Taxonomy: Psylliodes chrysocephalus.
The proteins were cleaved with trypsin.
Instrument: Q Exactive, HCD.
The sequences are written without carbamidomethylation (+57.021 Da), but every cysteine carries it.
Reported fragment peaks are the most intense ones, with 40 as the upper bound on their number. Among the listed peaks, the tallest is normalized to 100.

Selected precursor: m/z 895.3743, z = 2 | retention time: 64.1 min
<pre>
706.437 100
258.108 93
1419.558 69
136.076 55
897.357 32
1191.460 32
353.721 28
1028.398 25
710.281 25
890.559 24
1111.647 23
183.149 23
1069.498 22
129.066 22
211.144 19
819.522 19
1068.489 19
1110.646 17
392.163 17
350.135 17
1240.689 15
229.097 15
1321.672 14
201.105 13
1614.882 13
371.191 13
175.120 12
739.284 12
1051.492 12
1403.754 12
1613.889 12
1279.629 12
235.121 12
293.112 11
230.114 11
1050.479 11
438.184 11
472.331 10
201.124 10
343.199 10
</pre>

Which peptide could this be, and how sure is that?
AGELPMYMGTWDCMK (99%)

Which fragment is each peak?
  129.066 b2+
  136.076 immonium Y
  183.149 internal-LP-CO
  211.144 internal-LP
  230.114 a3+
  258.108 b3+
  343.199 a4+
  371.191 b4+
  392.163 internal-PMY
  438.184 y3+
  710.281 y11++
  739.284 y5+
  897.357 y7+
  1028.398 y8+
  1191.460 y9+
  1419.558 y11+

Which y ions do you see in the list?
y3, y5, y7, y8, y9 and y11.

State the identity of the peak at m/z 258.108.
m/z 258.108: b3+, the first 3 residues (AGE), charge 1+.